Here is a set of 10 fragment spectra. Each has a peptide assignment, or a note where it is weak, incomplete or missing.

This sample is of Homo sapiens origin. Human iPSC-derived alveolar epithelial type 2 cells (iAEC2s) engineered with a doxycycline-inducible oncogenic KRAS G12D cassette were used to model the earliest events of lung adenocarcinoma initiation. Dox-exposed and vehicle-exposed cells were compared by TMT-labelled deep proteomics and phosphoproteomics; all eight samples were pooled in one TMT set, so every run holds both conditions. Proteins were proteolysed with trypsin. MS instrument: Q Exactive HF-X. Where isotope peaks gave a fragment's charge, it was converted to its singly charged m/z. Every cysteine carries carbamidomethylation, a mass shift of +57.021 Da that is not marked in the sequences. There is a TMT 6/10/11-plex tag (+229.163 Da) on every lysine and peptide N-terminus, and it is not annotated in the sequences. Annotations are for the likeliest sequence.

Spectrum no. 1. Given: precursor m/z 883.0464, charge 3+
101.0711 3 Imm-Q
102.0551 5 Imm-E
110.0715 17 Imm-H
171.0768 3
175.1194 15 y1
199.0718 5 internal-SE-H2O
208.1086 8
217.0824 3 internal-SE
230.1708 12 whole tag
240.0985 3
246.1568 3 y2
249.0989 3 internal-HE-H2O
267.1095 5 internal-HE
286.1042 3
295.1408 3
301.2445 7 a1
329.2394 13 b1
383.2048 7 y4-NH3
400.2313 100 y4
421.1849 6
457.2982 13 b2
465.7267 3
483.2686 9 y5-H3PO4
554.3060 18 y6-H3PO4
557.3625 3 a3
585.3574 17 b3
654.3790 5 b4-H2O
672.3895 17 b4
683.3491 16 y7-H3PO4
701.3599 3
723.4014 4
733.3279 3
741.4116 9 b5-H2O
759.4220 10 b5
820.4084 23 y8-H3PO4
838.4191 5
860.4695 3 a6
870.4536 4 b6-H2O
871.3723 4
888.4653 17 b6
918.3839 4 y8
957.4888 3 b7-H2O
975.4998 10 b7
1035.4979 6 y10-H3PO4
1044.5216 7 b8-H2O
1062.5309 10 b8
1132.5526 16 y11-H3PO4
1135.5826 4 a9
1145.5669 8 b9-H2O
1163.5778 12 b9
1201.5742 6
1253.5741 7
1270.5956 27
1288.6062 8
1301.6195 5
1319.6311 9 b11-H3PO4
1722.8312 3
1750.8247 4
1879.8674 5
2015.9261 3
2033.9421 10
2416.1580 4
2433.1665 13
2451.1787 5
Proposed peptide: VQQSSESSTSS[+79.9663]PSQHEAT[+79.9663]PGAR (prob. 0.90); else VQQSSESSTS[+79.9663]SPSQHEAT[+79.9663]PGAR (prob. 0.10)
The site of the modification is ambiguous.
Bond coverage: 13 of 21

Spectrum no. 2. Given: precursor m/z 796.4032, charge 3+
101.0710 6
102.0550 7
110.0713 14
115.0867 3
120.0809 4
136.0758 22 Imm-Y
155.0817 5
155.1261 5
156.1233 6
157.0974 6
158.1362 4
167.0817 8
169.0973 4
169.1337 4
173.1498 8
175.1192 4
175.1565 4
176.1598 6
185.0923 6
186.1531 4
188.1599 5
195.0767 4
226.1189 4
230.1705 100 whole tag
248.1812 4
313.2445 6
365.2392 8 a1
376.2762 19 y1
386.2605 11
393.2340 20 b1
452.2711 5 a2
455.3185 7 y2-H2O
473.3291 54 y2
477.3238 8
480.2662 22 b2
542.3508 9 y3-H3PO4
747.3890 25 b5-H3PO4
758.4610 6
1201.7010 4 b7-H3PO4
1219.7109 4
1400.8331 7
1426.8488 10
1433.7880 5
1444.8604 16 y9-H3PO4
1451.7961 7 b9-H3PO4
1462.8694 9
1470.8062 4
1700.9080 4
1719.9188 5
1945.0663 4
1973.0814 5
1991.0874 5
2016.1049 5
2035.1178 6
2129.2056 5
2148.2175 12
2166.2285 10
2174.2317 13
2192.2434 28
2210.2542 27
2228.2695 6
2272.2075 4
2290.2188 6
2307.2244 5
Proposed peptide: YSPTS[+79.9663]PKYSPTS[+79.9663]PK (prob. 0.35); else YSPTS[+79.9663]PKYS[+79.9663]PTSPK (prob. 0.25); else YSPTSPKYS[+79.9663]PTS[+79.9663]PK (prob. 0.20)
The site of the modification is ambiguous.
Species: Homo sapiens

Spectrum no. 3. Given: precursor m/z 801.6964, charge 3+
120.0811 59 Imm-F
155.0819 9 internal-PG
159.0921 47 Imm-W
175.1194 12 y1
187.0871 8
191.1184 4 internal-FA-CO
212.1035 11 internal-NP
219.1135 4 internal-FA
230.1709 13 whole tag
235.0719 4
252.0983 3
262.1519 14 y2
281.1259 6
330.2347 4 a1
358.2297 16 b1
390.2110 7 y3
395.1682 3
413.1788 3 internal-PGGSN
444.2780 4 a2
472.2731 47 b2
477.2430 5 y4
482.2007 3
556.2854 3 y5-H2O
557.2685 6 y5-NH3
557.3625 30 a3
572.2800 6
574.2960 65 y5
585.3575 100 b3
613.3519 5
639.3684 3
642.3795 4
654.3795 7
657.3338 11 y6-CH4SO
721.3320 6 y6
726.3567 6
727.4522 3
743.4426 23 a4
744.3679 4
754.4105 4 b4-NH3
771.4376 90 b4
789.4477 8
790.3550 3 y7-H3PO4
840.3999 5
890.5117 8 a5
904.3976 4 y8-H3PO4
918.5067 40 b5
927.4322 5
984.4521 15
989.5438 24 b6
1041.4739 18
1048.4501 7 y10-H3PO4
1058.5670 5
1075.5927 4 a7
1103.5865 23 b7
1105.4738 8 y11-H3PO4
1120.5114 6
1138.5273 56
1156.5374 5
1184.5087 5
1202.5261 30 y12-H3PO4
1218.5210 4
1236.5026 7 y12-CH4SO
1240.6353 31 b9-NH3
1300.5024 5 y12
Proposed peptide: QNLWFANPGGSNS[+79.9663]M[+15.9949]PSQSR (prob. 0.90); else QNLWFANPGGS[+79.9663]NSM[+15.9949]PSQSR (prob. 0.05)
The site of the modification is ambiguous.
Bond coverage: 13 of 18 | Species: Homo sapiens

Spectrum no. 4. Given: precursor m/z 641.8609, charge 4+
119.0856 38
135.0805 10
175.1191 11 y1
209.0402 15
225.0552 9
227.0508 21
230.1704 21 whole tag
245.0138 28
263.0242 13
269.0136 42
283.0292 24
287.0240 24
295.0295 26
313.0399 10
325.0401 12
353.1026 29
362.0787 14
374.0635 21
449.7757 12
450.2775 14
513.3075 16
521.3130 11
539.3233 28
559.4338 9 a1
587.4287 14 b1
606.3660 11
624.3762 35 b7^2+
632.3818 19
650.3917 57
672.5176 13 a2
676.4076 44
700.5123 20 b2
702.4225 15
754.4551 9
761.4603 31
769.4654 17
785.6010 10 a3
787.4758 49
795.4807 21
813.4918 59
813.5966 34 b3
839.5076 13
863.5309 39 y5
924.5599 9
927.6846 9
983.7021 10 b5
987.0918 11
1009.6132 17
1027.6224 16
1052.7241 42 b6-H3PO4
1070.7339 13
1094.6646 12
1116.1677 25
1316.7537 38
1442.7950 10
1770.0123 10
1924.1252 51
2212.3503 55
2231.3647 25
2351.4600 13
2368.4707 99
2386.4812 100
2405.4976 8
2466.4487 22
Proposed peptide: KLLLGS[+79.9663]PSSLS[+79.9663]PFSKR (prob. 0.60); else KLLLGS[+79.9663]PS[+79.9663]SLSPFSKR (prob. 0.20); else KLLLGS[+79.9663]PSS[+79.9663]LSPFSKR (prob. 0.15)
The site of the modification is ambiguous.
Species: Homo sapiens

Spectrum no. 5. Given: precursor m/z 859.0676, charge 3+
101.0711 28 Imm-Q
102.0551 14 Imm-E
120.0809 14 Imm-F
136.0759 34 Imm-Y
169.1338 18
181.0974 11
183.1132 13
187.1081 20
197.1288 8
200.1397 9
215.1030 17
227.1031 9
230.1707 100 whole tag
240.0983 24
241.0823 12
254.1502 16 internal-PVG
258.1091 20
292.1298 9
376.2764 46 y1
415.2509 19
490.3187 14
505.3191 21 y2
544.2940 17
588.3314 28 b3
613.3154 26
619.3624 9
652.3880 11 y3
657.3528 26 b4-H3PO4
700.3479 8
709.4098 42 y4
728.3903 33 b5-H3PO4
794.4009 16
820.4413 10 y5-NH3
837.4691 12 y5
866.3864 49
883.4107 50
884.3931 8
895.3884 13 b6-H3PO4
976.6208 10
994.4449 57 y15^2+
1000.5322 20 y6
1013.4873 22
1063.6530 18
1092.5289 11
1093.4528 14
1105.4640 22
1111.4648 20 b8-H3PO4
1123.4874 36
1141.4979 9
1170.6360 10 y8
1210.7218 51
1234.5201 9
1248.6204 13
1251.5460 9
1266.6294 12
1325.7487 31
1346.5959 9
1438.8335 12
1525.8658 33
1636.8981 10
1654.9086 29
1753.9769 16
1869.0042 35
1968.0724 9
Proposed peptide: RSDS[+79.9663]AS[+79.9663]SEPVGIYQGFEK (prob. 0.55); else RSDS[+79.9663]ASS[+79.9663]EPVGIYQGFEK (prob. 0.25); else RSDSAS[+79.9663]S[+79.9663]EPVGIYQGFEK (prob. 0.10)
The site of the modification is ambiguous.
Species: Homo sapiens

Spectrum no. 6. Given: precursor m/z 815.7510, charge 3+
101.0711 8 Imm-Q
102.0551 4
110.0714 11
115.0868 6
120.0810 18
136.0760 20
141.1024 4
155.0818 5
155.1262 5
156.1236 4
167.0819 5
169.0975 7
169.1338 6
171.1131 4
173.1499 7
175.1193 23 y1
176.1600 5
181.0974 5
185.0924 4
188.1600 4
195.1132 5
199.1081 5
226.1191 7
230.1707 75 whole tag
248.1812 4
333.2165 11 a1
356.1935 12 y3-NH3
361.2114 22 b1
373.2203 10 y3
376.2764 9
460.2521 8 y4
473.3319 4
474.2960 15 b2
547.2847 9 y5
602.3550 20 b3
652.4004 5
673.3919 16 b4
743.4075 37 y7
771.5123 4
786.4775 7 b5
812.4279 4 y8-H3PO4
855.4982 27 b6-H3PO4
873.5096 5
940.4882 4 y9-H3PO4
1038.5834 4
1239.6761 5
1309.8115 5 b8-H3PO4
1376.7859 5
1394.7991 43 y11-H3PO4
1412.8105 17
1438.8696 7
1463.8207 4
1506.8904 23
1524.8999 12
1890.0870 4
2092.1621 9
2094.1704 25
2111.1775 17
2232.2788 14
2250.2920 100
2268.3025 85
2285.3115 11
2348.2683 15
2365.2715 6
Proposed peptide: MLQALS[+79.9663]PKQS[+79.9663]PVSSPTR (prob. 0.99)
Bond coverage: 10 of 16 | Species: Homo sapiens

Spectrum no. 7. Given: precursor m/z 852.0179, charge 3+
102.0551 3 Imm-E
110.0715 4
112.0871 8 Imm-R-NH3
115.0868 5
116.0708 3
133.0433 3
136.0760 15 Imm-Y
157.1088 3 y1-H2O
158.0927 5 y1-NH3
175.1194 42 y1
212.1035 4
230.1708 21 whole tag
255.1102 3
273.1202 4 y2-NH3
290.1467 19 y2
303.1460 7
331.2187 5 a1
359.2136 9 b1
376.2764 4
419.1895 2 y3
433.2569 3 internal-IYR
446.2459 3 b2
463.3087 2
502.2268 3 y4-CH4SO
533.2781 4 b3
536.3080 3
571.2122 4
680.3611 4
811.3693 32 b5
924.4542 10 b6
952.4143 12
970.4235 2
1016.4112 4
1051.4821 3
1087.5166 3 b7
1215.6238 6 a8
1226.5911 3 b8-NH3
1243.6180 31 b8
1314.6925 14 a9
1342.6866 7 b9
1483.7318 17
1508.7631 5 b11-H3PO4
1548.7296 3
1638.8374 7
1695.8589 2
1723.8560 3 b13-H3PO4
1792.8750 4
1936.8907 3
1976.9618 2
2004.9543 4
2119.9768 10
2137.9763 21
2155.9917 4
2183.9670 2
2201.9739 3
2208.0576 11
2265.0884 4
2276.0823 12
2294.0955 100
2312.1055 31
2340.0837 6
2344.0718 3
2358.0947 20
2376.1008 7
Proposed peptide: ESSYDIYRVPS[+79.9663]SQS[+79.9663]M[+15.9949]EDR (prob. 0.55); else ESSYDIYRVPS[+79.9663]S[+79.9663]QSM[+15.9949]EDR (prob. 0.25); else ESSYDIYRVPSS[+79.9663]QS[+79.9663]M[+15.9949]EDR (prob. 0.20)
The site of the modification is ambiguous.
Species: Homo sapiens

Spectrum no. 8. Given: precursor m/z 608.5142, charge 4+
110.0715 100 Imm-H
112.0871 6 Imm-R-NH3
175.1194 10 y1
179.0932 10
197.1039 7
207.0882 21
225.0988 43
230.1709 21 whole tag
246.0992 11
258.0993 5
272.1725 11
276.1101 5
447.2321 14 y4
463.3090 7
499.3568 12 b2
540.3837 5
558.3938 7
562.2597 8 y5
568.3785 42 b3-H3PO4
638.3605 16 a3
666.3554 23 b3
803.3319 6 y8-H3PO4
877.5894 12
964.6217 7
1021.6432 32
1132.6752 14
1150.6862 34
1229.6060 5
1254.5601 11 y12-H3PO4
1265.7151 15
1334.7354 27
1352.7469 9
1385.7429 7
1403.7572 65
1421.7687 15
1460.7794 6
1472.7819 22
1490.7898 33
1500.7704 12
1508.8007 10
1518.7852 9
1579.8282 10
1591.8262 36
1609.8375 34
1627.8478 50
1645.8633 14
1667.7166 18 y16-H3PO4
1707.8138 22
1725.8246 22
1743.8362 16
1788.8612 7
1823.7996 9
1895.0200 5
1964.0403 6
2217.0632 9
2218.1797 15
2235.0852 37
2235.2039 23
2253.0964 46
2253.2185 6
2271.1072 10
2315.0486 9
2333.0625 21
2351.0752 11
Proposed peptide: LRS[+79.9663]PSNDSAHRS[+79.9663]GDDQSGR (prob. 0.45); else LRS[+79.9663]PSNDS[+79.9663]AHRSGDDQSGR (prob. 0.30); else LRS[+79.9663]PS[+79.9663]NDSAHRSGDDQSGR (prob. 0.15)
The site of the modification is ambiguous.
Species: Homo sapiens

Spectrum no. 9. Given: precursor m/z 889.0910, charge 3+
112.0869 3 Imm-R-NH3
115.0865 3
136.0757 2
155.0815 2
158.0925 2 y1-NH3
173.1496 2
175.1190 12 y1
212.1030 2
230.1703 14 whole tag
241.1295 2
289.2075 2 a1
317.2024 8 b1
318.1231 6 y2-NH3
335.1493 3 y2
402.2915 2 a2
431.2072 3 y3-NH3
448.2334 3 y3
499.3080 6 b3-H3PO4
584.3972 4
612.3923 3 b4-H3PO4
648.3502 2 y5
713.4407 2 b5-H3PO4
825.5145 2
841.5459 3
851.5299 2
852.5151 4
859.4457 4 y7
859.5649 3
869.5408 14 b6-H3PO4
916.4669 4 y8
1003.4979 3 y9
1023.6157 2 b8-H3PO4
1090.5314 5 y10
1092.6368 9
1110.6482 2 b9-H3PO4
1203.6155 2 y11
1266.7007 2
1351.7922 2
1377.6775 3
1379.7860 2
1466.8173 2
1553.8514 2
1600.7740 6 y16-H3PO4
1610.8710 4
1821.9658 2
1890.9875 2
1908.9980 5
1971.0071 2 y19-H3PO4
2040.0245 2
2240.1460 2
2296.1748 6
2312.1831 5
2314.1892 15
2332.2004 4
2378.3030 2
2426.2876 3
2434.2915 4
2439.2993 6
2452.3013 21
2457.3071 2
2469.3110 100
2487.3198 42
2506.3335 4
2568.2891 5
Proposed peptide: SIS[+79.9663]LTRPGSS[+79.9663]SLSSGPNSILCR (prob. 0.30); else SIS[+79.9663]LTRPGSSS[+79.9663]LSSGPNSILCR (prob. 0.30); else SIS[+79.9663]LTRPGS[+79.9663]SSLSSGPNSILCR (prob. 0.30)
The site of the modification is ambiguous.
Species: Homo sapiens

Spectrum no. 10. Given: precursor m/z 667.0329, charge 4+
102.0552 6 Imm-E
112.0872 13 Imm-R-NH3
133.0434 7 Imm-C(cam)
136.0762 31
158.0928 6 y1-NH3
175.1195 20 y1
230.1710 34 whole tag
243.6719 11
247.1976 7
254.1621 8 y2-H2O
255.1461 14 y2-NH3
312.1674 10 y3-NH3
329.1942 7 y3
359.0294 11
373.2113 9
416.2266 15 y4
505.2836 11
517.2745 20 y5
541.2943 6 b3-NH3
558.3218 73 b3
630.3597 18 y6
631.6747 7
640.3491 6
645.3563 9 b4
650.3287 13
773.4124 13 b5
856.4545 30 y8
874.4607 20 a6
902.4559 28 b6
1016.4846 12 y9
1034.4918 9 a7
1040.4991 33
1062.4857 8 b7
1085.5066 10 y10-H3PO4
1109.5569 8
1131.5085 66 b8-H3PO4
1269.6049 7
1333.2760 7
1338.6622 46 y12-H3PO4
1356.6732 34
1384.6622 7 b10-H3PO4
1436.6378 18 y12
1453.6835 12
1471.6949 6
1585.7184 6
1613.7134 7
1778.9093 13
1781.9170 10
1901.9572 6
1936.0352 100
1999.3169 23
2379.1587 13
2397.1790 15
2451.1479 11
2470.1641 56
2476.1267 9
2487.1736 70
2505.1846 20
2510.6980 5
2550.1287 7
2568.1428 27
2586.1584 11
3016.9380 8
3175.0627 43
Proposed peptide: RGDSQECS[+79.9663]PRS[+79.9663]CPELTSGPR (prob. 0.99)
Bond coverage: 13 of 19 | Species: Homo sapiens